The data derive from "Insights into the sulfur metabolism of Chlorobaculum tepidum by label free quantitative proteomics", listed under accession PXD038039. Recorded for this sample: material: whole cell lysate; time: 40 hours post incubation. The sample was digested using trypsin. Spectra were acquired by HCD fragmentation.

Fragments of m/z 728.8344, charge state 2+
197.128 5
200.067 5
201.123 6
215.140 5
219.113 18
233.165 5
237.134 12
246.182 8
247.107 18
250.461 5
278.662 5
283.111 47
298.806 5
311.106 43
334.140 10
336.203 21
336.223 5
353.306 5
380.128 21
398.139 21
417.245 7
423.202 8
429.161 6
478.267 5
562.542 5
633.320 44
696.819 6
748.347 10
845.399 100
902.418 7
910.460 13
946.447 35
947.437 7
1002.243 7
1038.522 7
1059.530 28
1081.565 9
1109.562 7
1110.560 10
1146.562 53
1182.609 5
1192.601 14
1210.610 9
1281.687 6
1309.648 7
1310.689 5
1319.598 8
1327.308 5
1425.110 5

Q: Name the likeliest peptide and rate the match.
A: M(+15.99)YSLTPDSEIER
Match probability: 99%

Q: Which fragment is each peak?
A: y7 845.399, y10 1146.562, a2 283.111, y5 633.320, b2 311.106, y8 946.447, y9 1059.530, b3 398.139, b3-H2O 380.128, b2-CH4SO 247.107, y6 748.347, b3-CH4SO 334.140, y7(2+) 423.202, y3 417.245, internal SL 201.123, internal PDSE 429.161, internal LT 215.140, internal LT-H2O 197.128